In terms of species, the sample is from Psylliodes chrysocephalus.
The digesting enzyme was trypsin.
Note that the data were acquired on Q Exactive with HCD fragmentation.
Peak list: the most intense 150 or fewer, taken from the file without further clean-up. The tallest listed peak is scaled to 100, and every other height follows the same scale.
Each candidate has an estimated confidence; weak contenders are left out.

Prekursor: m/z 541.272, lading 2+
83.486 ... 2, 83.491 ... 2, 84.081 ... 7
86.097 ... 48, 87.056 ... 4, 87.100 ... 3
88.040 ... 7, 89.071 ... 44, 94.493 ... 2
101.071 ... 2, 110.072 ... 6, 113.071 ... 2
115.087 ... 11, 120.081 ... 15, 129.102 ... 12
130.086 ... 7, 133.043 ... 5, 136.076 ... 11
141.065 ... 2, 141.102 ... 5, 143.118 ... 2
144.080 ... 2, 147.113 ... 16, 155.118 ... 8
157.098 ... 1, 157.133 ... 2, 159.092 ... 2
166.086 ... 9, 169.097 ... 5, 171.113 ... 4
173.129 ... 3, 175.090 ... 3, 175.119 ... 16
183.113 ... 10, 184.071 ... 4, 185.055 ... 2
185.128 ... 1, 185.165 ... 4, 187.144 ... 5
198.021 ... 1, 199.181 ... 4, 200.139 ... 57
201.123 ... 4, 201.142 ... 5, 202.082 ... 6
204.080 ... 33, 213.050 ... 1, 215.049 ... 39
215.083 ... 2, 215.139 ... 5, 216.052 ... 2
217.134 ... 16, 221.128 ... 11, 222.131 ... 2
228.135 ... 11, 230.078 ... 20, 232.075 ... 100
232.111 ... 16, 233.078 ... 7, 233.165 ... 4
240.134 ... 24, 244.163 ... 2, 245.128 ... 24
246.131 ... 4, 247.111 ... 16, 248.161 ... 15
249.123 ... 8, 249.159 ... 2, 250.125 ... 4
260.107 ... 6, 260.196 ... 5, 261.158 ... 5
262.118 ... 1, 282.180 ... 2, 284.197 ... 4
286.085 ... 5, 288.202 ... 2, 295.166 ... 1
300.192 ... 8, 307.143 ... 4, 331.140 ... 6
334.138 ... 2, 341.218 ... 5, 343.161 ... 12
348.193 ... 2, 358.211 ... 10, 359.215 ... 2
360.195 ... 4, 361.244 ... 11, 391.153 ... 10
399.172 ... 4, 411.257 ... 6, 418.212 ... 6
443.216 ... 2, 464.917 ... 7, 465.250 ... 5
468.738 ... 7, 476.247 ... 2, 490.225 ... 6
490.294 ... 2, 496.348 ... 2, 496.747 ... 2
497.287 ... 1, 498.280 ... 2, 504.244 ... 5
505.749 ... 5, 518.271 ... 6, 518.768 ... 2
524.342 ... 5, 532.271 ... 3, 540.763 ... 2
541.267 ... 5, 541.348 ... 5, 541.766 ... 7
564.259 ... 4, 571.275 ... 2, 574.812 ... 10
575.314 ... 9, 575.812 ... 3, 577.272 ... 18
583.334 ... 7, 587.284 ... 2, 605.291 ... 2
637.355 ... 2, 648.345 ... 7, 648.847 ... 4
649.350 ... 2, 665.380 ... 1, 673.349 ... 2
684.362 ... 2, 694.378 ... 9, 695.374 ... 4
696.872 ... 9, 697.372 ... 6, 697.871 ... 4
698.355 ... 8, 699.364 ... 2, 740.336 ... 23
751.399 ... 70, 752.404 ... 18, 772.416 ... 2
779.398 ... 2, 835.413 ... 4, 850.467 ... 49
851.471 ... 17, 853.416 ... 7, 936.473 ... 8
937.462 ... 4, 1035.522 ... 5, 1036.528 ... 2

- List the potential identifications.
  AC(cam)VGGFEITK (confidence 99%)

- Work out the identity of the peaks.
  84.081: Imm-K-NH3; 86.097: Imm-L/I; 87.100: Imm-L/I iso1; 120.081: Imm-F; 129.102: y1-H2O; 130.086: y1-NH3; 133.043: Imm-C(cam); 147.113: y1; 204.080: a2; 232.075: b2; 233.078: b2 iso1; 248.161: y2; 262.118: int(GGF); 331.140: b3; 334.138: int(GFE); 361.244: y3; 496.747: y9-H2O²⁺; 505.749: y9²⁺; 532.271: precursor-H2O²⁺; 541.267: precursor²⁺; 637.355: y5; 694.378: y6; 751.399: y7; 752.404: y7 iso1; 850.467: y8; 851.471: y8 iso1

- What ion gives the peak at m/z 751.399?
  The signal at m/z 751.399 is annotated y7: the last 7 residues (GGFEITK), charge 1+.